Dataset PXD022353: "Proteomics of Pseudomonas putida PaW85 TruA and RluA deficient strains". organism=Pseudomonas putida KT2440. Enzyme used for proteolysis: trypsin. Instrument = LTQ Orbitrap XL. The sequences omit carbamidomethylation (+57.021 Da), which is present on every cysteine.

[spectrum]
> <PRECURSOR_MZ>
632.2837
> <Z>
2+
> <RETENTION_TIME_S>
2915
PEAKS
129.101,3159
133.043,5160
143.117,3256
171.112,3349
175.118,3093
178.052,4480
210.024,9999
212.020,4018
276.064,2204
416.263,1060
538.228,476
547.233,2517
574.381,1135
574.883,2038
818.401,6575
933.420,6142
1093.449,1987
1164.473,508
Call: VACDGETDLQR
How sure: near certain
Alternative assignments: -
Chemical formula: C49H82N16O21S
Calculated mass: 1262.5561 Da
Precursor error: -2.6 ppm
Protein match: histidine kinase (pfeS-II, Q88MC1)
Neutral mass: 1262.553 Da
Annotated peaks:
175.118	y1
416.263	y3
818.401	y7
933.420	y8
1093.449	y9
547.233	y9++
1164.473	y10
171.112	b2
538.228	y9-H2O++
143.117	a2
276.064	int CD
133.043	Imm-C(cam)